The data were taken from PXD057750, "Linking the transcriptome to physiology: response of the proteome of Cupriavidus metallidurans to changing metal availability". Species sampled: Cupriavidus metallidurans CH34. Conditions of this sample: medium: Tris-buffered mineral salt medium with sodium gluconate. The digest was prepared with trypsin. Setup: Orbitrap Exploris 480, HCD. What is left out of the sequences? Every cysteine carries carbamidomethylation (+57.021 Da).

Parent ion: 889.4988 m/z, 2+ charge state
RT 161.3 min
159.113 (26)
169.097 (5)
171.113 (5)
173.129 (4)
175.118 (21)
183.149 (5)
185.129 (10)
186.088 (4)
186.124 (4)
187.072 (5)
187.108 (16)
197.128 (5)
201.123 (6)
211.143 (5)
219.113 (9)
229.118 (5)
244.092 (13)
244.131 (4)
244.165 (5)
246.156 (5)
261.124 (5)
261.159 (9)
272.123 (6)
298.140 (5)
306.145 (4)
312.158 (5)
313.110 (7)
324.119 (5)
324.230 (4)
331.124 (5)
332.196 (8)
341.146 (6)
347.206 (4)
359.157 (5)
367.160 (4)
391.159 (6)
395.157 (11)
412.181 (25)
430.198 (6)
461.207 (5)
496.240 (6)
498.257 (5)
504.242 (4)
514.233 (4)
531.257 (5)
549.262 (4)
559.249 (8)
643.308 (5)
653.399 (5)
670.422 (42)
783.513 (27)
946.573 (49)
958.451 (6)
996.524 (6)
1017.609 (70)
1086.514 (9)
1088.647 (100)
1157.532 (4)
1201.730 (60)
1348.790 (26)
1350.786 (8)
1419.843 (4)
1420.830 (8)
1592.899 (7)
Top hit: SVGDAFLAAYLPILTAR
Match probability: 0.99
Could also be: none close
PTMs: none; Formula: C83H132N20O23; Precursor error: +3.2 ppm; Cleavages seen: 13 of 16; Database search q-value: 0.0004; Protein: Oxygen-dependent coproporphyrinogen-III oxidase (hemF, Q1LQA7); Protein's organism: Cupriavidus metallidurans; Residues whose order the peaks leave open: S1-V2, P12-L14
Ions assigned:
159.113 (26) = a(2)
169.097 (5) = b(2)-H2O
171.113 (5) = ?
173.129 (4) = ?
175.118 (21) = y(1)
183.149 (5) = internal LP-CO
185.129 (10) = internal LA
186.088 (4) = ?
186.124 (4) = ?
187.072 (5) = internal DA
187.108 (16) = b(2)
197.128 (5) = ?
201.123 (6) = ?
211.143 (5) = internal LP
219.113 (9) = internal AF
229.118 (5) = ?
244.092 (13) = internal GDA
244.131 (4) = b(3)
244.165 (5) = ?
246.156 (5) = y(2)
261.124 (5) = ?
261.159 (9) = internal FL
272.123 (6) = internal VGD
298.140 (5) = ?
306.145 (4) = internal AAY
312.158 (5) = ?
313.110 (7) = ?
324.119 (5) = ?
324.230 (4) = internal LPI
331.124 (5) = ?
332.196 (8) = internal AFL
341.146 (6) = b(4)-H2O
347.206 (4) = y(3)
359.157 (5) = b(4)
367.160 (4) = ?
391.159 (6) = internal GDAF
395.157 (11) = ?
412.181 (25) = b(5)-H2O
430.198 (6) = b(5)
461.207 (5) = ?
496.240 (6) = ?
498.257 (5) = ?
504.242 (4) = ?
514.233 (4) = ?
531.257 (5) = ?
549.262 (4) = ?
559.249 (8) = b(6)-H2O
643.308 (5) = ?
653.399 (5) = y(6)-NH3
670.422 (42) = y(6)
783.513 (27) = y(7)
946.573 (49) = y(8)
958.451 (6) = ?
996.524 (6) = ?
1017.609 (70) = y(9)
1086.514 (9) = ?
1088.647 (100) = y(10)
1157.532 (4) = ?
1201.730 (60) = y(11)
1348.790 (26) = y(12)
1350.786 (8) = ?
1419.843 (4) = y(13)
1420.830 (8) = ?
1592.899 (7) = ?